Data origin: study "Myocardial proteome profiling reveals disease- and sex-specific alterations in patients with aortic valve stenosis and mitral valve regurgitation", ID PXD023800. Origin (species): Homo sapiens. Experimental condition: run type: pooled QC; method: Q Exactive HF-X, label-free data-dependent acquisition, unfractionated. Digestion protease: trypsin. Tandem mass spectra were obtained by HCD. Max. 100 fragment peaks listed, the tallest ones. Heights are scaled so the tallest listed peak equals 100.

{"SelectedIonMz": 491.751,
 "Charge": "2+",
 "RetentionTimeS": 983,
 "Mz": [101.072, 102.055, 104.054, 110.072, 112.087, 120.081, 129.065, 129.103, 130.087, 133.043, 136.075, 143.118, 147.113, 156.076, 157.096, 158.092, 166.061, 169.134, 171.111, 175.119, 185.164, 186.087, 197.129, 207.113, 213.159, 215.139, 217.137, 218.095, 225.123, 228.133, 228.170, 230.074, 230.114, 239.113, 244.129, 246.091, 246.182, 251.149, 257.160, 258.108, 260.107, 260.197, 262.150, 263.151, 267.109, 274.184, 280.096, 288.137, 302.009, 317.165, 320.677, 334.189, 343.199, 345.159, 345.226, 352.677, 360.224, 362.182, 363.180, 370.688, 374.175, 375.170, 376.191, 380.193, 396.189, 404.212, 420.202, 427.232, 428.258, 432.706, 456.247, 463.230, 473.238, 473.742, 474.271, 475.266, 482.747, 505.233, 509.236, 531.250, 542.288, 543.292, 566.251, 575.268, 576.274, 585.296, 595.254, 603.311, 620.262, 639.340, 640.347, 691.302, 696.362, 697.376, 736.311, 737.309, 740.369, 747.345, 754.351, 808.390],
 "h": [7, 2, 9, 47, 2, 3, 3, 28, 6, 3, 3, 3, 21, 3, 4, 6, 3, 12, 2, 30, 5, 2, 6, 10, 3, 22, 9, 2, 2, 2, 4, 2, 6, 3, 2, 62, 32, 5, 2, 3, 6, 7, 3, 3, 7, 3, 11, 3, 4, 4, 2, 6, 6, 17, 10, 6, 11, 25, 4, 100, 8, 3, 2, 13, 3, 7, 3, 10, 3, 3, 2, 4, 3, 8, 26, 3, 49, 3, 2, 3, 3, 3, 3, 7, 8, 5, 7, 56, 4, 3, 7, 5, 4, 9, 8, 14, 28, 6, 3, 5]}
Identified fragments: 102.055 -> a1 | 110.072 -> imm(H) | 112.087 -> imm(R-NH3) | 143.118 -> int(AV-CO) | 158.092 -> y1-NH3 | 171.111 -> int(AV) | 175.119 -> y1 | 215.139 -> a2 | 225.123 -> b2-H2O | 239.113 -> int(HE-CO) | 251.149 -> int(LH) | 257.160 -> y2-NH3 | 267.109 -> int(HE) | 274.184 -> y2 | 345.226 -> y3 | 362.182 -> b3-H2O | 370.688 -> y6++ | 380.193 -> b3 | 427.232 -> y7++ | 474.271 -> y4 | 482.747 -> parent-H2O++ | 509.236 -> b4 | 585.296 -> y5-H2O | 603.311 -> y5 | 691.302 -> b6-H2O | 740.369 -> y6 | 808.390 -> b7
Call: ELHEEAVR
Confidence: 99%
Other possibilities: n/a
Elemental formula: C41H67N13O15; Explained intensity: 49%; Backbone bonds with an ion: 7 of 7; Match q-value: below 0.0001; Species: Homo sapiens; Precursor neutral mass: 981.487 Da; Residues the ladder does not order: none